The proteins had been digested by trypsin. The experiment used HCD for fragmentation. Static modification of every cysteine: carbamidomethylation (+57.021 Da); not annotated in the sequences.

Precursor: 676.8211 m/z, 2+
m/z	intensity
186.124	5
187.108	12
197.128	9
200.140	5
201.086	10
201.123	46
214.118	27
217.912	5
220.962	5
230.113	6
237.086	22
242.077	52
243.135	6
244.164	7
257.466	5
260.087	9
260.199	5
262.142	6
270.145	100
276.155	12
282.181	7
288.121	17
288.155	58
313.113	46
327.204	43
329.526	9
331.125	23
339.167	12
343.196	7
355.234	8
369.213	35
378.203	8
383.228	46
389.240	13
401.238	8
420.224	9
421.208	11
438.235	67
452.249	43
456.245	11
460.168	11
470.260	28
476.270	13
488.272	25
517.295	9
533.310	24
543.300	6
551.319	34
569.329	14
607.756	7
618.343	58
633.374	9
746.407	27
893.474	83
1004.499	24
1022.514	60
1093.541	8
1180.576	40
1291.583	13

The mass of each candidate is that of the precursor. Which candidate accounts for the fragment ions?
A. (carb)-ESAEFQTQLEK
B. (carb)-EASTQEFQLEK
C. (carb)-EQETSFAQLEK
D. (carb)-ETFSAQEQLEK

The answer is A, (carb)-ESAEFQTQLEK. b and y ions matched: 12 for A, 6 for B, 4 for C and 4 for D.

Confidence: 99%
Peak identities:
int AE: 201.086
int QT: 230.113
b2-H2O: 242.077
int LE: 243.135
b2: 260.087
y2: 276.155
int SAE: 288.121
b3-H2O: 313.113
b3: 331.125
int TQL: 343.196
y3: 389.240
y7-H2O(2+): 438.235
b4: 460.168
y4: 517.295
y5: 618.343
y6: 746.407
y7: 893.474
y8-H2O: 1004.499
y8: 1022.514
y9: 1093.541
y10: 1180.576